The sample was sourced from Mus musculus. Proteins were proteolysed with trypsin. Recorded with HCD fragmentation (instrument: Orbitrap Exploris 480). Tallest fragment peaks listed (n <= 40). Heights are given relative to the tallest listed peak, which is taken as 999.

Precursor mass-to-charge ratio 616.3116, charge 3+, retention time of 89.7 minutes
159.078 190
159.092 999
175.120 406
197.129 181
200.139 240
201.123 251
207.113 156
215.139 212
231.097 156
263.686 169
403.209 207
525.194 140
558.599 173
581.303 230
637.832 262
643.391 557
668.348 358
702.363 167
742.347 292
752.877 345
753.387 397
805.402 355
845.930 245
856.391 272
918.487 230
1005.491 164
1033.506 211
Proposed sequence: GVWTELQDIHDAHGLR, 99%
PTMs: none | Elemental formula: C81H123N25O25 | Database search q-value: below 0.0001 | Source protein: Aftiphilin (Aftph, Q80WT5) | Taxon: Mus musculus | Measured neutral mass: 1845.913 Da | Residues the ladder does not order: G1-V2, D11-L15
What each peak is:
159.078 190 unknown
159.092 999 imm W
175.120 406 y1
197.129 181 unknown
200.139 240 unknown
201.123 251 unknown
207.113 156 unknown
215.139 212 unknown
231.097 156 int TE
263.686 169 unknown
403.209 207 y7++
525.194 140 unknown
558.599 173 unknown
581.303 230 y10++
637.832 262 y11++
643.391 557 unknown
668.348 358 y6
702.363 167 y12++
742.347 292 unknown
752.877 345 y13++
753.387 397 unknown
805.402 355 y7
845.930 245 y14++
856.391 272 unknown
918.487 230 y8
1005.491 164 unknown
1033.506 211 y9